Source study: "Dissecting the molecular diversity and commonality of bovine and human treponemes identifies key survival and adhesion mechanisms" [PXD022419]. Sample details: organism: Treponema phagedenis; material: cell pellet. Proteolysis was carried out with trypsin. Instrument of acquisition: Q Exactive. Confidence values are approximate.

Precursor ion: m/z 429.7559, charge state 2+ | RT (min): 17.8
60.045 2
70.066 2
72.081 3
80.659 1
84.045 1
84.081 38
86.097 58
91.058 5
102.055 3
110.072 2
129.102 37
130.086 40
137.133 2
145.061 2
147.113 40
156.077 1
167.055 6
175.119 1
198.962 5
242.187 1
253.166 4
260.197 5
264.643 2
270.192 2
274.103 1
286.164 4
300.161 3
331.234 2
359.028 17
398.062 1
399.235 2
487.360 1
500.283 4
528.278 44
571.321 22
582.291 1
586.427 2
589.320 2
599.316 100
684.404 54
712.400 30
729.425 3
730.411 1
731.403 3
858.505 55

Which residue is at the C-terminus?
K = lysine.

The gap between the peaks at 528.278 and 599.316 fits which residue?
Observed difference: 71.038. Matching residue: alanine (A). Residue mass: 71.037.

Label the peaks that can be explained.
84.045 Imm-E-H2O
84.081 Imm-K-NH3
86.097 Imm-L/I
102.055 Imm-E
129.102 y1-H2O
130.086 y1-NH3
147.113 y1
242.187 y2-H2O
253.166 b2-NH3
260.197 y2
264.643 b4 2+
270.192 b2
300.161 b5 2+
331.234 y3
399.235 b3
500.283 a4
528.278 b4
571.321 a5
582.291 b5-NH3
589.320 y5
599.316 b5
684.404 a6
712.400 b6
858.505 precursor

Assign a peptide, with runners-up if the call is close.
LREEAIK - confident

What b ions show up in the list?
b2, b3, b4, b5 and b6.

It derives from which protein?
Peptide deformylase (def, A0A0B7H2C4, Treponema phagedenis), residues 146 to 152.